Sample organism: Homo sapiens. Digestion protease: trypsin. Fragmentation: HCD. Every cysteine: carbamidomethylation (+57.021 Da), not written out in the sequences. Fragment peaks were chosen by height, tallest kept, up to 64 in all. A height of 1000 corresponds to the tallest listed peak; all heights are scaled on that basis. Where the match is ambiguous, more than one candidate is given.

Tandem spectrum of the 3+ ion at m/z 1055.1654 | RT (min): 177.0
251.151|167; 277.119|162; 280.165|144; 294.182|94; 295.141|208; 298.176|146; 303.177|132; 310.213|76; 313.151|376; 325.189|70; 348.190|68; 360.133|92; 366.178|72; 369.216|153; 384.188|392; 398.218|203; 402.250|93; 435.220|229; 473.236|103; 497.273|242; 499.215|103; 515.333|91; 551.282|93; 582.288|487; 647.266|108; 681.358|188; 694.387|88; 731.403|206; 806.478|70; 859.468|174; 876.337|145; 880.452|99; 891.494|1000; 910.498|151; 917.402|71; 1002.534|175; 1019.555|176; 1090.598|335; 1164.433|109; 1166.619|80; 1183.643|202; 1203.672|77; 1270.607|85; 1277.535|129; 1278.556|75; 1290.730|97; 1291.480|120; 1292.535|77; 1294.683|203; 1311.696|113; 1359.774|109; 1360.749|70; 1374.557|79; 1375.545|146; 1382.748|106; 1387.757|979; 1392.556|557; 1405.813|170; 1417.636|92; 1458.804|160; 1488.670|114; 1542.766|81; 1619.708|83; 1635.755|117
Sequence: TPSTMENDSSNLDPSQ[+0.9840]APSLAQPLVFSNSK
Conf.: 0.65
Other possibilities: TPSTMENDSSNLDPSQAPSLAQPLVFSNSK at M+1 - 0.35
Either deamidation, or the instrument picked a heavier isotope.
Protein match: Ubiquitin-associated protein 2-like (UBAP2L, Q14157)
Ions assigned (top candidate): [(280.165, "internal-PSL-18"), (298.176, "internal-PSL"), (310.213, "internal-PLV"), (348.190, "y3"), (369.216, "internal-APSL"), (435.220, "y4"), (497.273, "internal-PSLAQ"), (582.288, "y5"), (647.266, "b6"), (681.358, "y6"), (694.387, "y13^2"), (876.337, "b8"), (891.494, "y8"), (1002.534, "y9-17"), (1019.555, "y9"), (1090.598, "y10"), (1164.433, "b11"), (1203.672, "y11"), (1277.535, "b12"), (1290.730, "y12"), (1374.557, "b13-18"), (1375.545, "b13-17"), (1387.757, "y13"), (1392.556, "b13"), (1458.804, "y14")]